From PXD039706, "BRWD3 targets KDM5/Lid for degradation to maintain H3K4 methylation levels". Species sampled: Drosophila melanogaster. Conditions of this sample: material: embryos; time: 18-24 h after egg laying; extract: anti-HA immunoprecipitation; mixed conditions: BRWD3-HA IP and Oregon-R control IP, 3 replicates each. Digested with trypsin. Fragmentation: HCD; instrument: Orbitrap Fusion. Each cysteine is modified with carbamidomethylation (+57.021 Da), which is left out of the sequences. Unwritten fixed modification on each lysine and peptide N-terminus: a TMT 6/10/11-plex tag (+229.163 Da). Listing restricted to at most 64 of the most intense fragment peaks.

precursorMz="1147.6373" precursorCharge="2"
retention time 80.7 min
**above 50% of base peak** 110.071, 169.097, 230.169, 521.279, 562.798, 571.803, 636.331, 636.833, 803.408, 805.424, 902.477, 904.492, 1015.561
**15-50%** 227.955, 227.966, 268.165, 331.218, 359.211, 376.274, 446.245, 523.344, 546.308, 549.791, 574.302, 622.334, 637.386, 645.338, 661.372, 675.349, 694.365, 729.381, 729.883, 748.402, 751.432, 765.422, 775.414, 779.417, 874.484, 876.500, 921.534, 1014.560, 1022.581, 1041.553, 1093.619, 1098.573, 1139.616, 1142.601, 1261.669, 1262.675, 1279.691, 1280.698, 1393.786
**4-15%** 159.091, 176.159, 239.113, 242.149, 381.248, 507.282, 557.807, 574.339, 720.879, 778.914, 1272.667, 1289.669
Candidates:
  ESQTQVIWATGLNNFK (very likely, 90%)
Formula: C98[13C]8H166N24[15N]2O30 | Calculated mass: 2293.2472 Da | Mass error: +5.6 ppm | Protein match: Regulator of chromosome condensation (Rcc1, P25171) | Position in protein: 257-272 | Protein's organism: Drosophila melanogaster | Neutral mass: 2293.260 Da
Fragment annotation:
159.09 → imm(W)
230.17 → tag ion
331.22 → a1
359.21 → b1
376.27 → y1
446.25 → b2
523.34 → y2
546.31 → a3
574.30 → b3
637.39 → y3
675.35 → b4
751.43 → y4
775.41 → a5
803.41 → b5
874.48 → a6
902.48 → b6
921.53 → y6
1015.56 → b7
1022.58 → y7
1093.62 → y8
1262.68 → y9-NH3
1272.67 → b9
1279.69 → y9